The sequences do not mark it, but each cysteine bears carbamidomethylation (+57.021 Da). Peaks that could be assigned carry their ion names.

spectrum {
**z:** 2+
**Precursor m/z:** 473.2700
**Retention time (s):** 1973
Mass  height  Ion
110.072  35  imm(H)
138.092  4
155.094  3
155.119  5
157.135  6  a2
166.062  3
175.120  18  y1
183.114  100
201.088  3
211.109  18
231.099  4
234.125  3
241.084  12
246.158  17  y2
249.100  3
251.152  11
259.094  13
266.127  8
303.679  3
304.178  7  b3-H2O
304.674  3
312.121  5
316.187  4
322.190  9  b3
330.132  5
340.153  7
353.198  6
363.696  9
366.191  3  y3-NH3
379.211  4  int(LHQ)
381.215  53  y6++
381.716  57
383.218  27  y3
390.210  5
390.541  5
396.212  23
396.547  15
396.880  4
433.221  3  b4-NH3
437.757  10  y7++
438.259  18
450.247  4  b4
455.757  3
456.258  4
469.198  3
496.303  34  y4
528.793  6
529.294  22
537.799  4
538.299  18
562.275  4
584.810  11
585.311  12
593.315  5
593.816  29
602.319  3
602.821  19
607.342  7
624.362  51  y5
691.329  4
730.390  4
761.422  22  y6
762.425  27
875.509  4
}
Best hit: ALHQLHAR
Assignment confidence: 90%
Runners-up: nothing close
Mods: none
Precursor error: -5.3 ppm
Matched intensity: 35%
Bond coverage: 7 of 7
Protein: 26S proteasome non-ATPase regulatory subunit 9 (PSMD9, O00233)
Taxon: Homo sapiens

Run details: Taxon: Homo sapiens. The fragments were produced by HCD.